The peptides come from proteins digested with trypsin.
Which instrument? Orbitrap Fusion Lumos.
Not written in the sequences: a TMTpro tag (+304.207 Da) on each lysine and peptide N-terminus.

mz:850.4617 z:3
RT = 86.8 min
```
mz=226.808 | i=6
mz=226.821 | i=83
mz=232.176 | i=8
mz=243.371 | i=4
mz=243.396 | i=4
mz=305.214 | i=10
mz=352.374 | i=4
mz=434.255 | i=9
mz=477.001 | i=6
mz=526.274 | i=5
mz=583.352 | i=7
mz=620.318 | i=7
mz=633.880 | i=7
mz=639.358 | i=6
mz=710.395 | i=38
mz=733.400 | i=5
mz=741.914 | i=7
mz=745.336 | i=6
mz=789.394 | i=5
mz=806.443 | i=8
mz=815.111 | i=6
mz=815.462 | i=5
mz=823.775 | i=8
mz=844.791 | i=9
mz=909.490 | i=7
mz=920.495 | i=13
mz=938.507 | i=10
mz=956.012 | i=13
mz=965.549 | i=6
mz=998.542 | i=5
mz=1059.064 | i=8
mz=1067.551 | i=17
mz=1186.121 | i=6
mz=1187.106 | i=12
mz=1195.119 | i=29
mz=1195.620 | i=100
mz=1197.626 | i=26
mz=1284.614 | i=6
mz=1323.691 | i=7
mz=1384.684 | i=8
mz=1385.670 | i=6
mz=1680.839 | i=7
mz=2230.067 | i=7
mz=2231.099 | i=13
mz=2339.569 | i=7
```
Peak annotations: 526.274: y4, 639.358: y5 +I, 710.395: y6 +A, 938.507: y8 +LD, 1067.551: y9 +E, 1384.684: y12 +TTD, 434.255: b1 +E, 620.318: b3 +GE, 733.400: b4 +L, 583.352: b5^2 +K, 633.880: b6^2 +T, 741.914: b8^2 +TD, 806.443: b9^2 +E, 920.495: b11^2 +LD, 956.012: b12^2 +A, 844.791: precursor-NH3^3, 305.214: cleaved tag
Top candidate: EGELKTTDELDAIFFGR 99%
Modifications: only the fixed ones | Molecular formula: C102[13C]14H183N23[15N]4O36 | Mass error: -1.5 ppm | Explained intensity: 31% | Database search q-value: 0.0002